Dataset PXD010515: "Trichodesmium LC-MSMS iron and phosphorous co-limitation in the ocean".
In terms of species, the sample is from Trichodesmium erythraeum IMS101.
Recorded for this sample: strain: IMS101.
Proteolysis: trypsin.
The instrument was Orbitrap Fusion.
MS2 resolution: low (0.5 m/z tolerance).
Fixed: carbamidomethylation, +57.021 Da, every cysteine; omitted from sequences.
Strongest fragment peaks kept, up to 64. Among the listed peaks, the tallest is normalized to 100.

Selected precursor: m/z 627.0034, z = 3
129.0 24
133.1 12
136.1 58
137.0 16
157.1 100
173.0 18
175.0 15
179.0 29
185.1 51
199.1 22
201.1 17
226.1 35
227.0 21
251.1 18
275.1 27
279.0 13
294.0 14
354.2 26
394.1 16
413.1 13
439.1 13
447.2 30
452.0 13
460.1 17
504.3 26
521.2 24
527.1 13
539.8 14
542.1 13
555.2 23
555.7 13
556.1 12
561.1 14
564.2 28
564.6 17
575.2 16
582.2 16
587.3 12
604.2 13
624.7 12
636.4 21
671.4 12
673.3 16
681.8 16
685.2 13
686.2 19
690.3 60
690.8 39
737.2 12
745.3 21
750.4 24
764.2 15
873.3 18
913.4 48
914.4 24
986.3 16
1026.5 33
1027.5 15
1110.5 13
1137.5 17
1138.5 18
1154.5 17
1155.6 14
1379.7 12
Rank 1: AIAEDPQQIYNFTIKK - 0.99
PTMs: none
Precursor error: -0.2 ppm
Source protein: Malate dehydrogenase (Oxaloacetate decarboxylating) (Tery_3983, Q10XL6)
Precursor neutral mass: 1877.988 Da
Stretches of unproven order: A1-I2, E4-D5, P6-Q7, F12-I14
Interpreted peaks: [(275.1, "y2 +KK"), (636.4, "y5 +FTI"), (750.4, "y6 +N"), (913.4, "y7 +Y"), (1026.5, "y8 +I"), (1154.5, "y9 +Q"), (1379.7, "y11 +PQ"), (690.3, "y11^2"), (542.1, "y13^3 +ED"), (185.1, "b2 +AI"), (157.1, "a2"), (136.1, "immonium Y"), (914.4, "y7+i"), (1027.5, "y8+i"), (1155.6, "y9+i")]